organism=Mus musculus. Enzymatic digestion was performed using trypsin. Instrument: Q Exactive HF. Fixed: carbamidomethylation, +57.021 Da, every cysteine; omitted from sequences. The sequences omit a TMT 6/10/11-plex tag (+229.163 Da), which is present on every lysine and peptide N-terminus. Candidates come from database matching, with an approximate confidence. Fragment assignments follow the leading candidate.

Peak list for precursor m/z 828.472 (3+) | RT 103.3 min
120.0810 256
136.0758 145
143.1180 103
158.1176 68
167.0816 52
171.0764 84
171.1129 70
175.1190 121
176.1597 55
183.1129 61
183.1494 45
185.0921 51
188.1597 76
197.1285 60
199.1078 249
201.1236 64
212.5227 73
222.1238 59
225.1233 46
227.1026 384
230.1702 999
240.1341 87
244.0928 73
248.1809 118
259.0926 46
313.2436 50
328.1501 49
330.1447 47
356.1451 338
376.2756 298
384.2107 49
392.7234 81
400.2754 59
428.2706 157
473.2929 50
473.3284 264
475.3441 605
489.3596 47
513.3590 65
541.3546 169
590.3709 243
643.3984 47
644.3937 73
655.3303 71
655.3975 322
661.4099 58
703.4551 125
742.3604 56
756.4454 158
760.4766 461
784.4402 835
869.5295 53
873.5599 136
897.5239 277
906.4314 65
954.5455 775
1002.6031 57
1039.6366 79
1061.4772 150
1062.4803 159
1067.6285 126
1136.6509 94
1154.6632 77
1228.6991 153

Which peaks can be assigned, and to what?
y2	475.3441
y3	590.3709
y4	703.4551
y5	760.4766
y6	873.5599
y7	1002.6031
y9	1228.6991
b2	428.2706
b3	541.3546
b4	655.3975
b5	784.4402
b6	897.5239
b7	954.5455
b8	1067.6285
b9	1154.6632
b9-H2O	1136.6509
a2	400.2754
a3	513.3590
a5	756.4454
a6	869.5295
a8	1039.6366
internal-LG-CO	143.1180
internal-LG	171.1129
internal-IS-H2O	183.1129
internal-TP	199.1078
internal-IS	201.1236
internal-PE	227.1026
internal-NE	244.0928
internal-EE	259.0926
internal-TPE	328.1501
internal-PEE	356.1451
internal-DK	473.2929
internal-GLDK	643.3984
whole tag	230.1702

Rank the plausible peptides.
PTLNELGISTPEELGLDKV
Reliability: 99%

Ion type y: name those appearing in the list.
y2, y3, y4, y5, y6, y7 and y9.

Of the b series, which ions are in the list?
b2, b3, b4, b5, b6, b7, b8 and b9.